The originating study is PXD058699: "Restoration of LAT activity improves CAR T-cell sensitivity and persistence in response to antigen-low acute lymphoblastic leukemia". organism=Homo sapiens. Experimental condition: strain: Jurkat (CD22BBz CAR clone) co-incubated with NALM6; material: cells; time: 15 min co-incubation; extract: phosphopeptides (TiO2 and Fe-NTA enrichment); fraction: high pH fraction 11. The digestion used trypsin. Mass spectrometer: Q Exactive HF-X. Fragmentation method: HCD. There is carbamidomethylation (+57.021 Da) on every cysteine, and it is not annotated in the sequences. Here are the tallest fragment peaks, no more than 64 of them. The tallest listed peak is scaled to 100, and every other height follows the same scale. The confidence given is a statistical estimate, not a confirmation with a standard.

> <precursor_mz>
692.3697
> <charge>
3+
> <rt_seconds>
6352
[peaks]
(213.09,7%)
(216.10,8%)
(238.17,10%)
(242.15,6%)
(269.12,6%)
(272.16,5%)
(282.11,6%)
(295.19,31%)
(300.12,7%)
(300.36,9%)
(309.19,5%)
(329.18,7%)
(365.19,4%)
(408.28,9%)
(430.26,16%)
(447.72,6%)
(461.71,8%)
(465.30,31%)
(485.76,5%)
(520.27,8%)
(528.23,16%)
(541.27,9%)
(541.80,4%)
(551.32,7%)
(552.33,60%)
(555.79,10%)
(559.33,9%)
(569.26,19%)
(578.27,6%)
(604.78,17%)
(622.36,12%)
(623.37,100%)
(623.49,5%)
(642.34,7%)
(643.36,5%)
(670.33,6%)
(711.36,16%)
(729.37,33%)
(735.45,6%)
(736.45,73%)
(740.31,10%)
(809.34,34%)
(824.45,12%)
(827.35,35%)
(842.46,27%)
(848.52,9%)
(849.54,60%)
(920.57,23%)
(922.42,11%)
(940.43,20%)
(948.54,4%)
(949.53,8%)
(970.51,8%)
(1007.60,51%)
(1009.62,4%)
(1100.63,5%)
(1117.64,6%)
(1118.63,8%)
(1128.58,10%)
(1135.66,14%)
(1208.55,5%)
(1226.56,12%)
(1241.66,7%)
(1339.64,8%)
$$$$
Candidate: K(+4)S(ph)IDPDSIQSALLASGLGSK(+4)
Estimated probability: 99%
Alternatives: none close
Modifications: a SILAC label on K1, phosphorylation on S2 and a SILAC label on K20
Elemental formula: C85H140[2H]8N23O34P
Precursor error: +3.6 ppm
Backbone bonds with an ion: 14 of 19
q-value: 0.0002
From protein: Protein strawberry notch homolog 1 (SBNO1, A3KN83)
Observed mass: 2074.087 Da
Annotation: 213.09 DP internal, 216.10 QS internal, 238.17 y2, 242.15 IQ internal, 272.16 SAL internal, 282.11 PDS-H2O internal, 295.19 y3, 300.12 PDS internal, 329.18 SIQ internal, 365.19 b7-H3PO4 2+, 408.28 y4, 430.26 b4-H3PO4, 461.71 b8-H2O 2+, 465.30 y5, 485.76 b9-H3PO4 2+, 528.23 b4, 541.27 PDSIQ internal, 552.33 y6, 559.33 y12-H2O 2+, 569.26 b10-H2O 2+, 578.27 b10 2+, 604.78 b11-H2O 2+, 623.37 y7, 642.34 b6-H3PO4, 670.33 b12 2+, 729.37 b7-H3PO4, 736.45 y8, 740.31 b6, 809.34 b7-H2O, 827.35 b7, 842.46 b8-H3PO4, 849.54 y9, 920.57 y10, 922.42 b8-H2O, 940.43 b8, 970.51 b9-H3PO4, 1007.60 y11, 1118.63 y12-NH3, 1128.58 b11-H3PO4, 1135.66 y12, 1208.55 b11-H2O, 1226.56 b11, 1241.66 b12-H3PO4, 1339.64 b12